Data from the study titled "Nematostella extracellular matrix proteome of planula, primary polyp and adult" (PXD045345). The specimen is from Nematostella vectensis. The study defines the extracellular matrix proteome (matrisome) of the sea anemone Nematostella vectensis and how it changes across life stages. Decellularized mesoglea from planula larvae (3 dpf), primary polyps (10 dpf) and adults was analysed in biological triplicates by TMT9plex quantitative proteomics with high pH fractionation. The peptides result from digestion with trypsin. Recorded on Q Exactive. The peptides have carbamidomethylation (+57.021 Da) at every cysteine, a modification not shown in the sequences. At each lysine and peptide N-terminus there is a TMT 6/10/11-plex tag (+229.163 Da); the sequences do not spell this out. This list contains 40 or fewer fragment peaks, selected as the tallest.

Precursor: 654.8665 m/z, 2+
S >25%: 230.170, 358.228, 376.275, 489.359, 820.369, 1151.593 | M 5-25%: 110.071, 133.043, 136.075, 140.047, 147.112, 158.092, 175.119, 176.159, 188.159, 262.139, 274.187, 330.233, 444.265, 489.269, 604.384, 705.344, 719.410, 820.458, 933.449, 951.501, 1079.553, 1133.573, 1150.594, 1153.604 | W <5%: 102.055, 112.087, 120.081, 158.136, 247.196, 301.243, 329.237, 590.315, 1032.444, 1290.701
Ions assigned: 376.275 y1, 489.359 y2, 604.384 y3, 719.410 y4, 820.458 y5, 951.501 y6, 358.228 b1, 489.269 b2, 590.315 b3, 705.344 b4, 820.369 b5, 933.449 b6, 330.233 a1, 230.170 tag ion
Likeliest peptide: QMTDDIK
P(correct): 0.99
Competing matches: none
Modified residues: only the fixed ones; Theoretical neutral mass: 1307.7161 Da; Precursor error: +1.8 ppm; Protein's organism: Nematostella vectensis; Residues the ladder does not order: none